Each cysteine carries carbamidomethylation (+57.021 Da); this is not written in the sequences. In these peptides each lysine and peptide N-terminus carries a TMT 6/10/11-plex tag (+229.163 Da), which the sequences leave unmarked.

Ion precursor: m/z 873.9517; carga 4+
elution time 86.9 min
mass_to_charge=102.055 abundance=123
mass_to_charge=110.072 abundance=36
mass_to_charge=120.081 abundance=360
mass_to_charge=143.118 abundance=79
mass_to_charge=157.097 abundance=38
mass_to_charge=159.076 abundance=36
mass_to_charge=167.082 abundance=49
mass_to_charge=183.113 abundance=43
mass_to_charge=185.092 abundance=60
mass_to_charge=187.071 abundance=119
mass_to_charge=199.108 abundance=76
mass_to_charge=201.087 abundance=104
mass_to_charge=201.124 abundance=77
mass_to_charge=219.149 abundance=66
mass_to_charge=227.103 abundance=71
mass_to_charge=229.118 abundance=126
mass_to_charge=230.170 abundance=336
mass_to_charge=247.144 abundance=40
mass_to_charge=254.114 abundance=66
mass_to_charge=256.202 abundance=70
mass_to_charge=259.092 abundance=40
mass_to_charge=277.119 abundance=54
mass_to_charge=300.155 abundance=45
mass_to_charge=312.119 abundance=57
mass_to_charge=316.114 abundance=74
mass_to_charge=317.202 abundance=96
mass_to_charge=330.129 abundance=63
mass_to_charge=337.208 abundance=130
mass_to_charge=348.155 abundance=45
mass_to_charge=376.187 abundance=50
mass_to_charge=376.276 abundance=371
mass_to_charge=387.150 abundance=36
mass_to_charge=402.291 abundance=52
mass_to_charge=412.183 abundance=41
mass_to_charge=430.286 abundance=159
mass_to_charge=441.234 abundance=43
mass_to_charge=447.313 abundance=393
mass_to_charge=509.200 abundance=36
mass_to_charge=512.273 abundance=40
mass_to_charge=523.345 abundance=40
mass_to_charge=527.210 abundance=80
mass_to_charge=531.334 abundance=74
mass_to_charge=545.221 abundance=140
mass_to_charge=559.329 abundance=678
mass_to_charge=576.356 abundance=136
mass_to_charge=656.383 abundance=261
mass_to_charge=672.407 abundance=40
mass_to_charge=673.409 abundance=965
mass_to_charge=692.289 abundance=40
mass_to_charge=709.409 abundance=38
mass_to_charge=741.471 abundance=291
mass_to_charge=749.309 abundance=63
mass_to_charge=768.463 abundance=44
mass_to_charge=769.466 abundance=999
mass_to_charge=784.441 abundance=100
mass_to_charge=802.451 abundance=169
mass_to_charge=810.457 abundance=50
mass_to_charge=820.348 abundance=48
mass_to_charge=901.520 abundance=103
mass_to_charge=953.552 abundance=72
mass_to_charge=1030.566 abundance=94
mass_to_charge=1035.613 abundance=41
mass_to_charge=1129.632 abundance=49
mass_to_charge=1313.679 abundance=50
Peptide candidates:
1. SLEPLPSSGTDFGALGEEAEFVEVEPEAK (confidence 99%)
Modifications: only the fixed ones; Molecular formula: C150[13C]8H244N32[15N]2O54; Error: +5.0 ppm; Share of listed intensity explained: 89%; From protein: Sorting and assembly machinery component 50 homolog (Samm50, Q8BGH2); Location: 8-36; Protein's organism: Mus musculus; Precursor neutral mass: 3491.778 Da
Fragment assignments: 376.28 -> y1; 447.31 -> y2; 576.36 -> y3; 673.41 -> y4; 337.21 -> y4 2+; 802.45 -> y5; 901.52 -> y6; 1030.57 -> y7; 1129.63 -> y8; 317.20 -> b1; 430.29 -> b2; 559.33 -> b3; 656.38 -> b4; 769.47 -> b5; 953.55 -> b7; 1313.68 -> b11; 784.44 -> y5-H2O; 402.29 -> a2; 531.33 -> a3; 741.47 -> a5; 157.10 -> int PS-CO; 159.08 -> int GT; 167.08 -> int PS-H2O; 185.09 -> int PS; 187.07 -> int GE; 199.11 -> int EP-CO; 201.09 -> int EA; 201.12 -> int VE-CO; 219.15 -> int FV-CO; 227.10 -> int EP; 229.12 -> int VE; 247.14 -> int FV; 259.09 -> int EE; 277.12 -> int EF; 300.16 -> int LGE; 312.12 -> int EEA-H2O; 316.11 -> int GEE; 330.13 -> int EEA; 348.16 -> int AEF; 376.19 -> int EFV; 387.15 -> int GEEA; 545.22 -> int PSSGTD; 102.06 -> immonium E; 120.08 -> immonium F; 230.17 -> cleaved tag

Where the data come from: Source organism: Mus musculus. The sample: material: skeletal muscle. Proteolysis: trypsin. What were the spectra measured on? Q Exactive HF.